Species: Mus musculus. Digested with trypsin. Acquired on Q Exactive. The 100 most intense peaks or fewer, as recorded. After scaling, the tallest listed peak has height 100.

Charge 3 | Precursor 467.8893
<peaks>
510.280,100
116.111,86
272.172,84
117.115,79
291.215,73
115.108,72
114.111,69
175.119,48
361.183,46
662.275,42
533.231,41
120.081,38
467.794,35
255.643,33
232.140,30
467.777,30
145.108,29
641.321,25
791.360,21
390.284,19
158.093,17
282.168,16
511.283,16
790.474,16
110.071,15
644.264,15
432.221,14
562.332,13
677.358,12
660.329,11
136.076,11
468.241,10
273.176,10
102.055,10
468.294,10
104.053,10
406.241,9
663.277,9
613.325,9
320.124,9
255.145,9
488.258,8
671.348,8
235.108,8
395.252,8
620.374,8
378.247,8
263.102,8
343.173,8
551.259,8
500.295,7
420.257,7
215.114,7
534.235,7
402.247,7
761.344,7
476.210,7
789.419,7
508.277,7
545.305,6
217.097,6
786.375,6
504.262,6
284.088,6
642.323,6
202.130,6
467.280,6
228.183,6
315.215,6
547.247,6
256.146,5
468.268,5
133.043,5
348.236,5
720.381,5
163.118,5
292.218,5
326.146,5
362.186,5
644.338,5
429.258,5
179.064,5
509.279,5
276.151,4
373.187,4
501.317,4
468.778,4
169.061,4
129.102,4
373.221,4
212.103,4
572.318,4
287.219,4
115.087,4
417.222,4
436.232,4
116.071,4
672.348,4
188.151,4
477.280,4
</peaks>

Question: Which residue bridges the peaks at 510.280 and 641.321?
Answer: The residue mass of methionine (M) is 131.040, which matches the gap of 131.041.

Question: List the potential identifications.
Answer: [iTRAQ4plex]-HIDMVEGDEGR (0.99)

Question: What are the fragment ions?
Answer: y1+ = 175.119; y2+ = 232.140; y3+ = 361.183; y4+ = 476.210; y5+ = 533.231; y6+ = 662.275; y7+ = 761.344; b1+ = 282.168; b2+ = 395.252; b3+ = 510.280; b3++ = 255.643; b4+ = 641.321; y1-NH3+ = 158.093; y2-NH3+ = 215.114; y3-H2O+ = 343.173; y6-H2O+ = 644.264; a4+ = 613.325; imm E = 102.055; imm M = 104.053; imm H = 110.071; intact tag = 145.108; reporter ion = 114.111; reporter ion = 115.108; reporter ion = 116.111; reporter ion = 117.115; b3++ isotope = 256.146; y3+ isotope = 362.186; b3+ isotope = 511.283; y5+ isotope = 534.235; b4+ isotope = 642.323; y6+ isotope = 663.277

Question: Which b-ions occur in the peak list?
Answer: b1, b2, b3 and b4.

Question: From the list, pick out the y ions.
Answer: y1, y2, y3, y4, y5, y6 and y7.

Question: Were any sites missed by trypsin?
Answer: Missed cleavages: none.

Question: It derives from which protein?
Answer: Hexokinase-2 (Hk2, O08528), residues 244 to 254.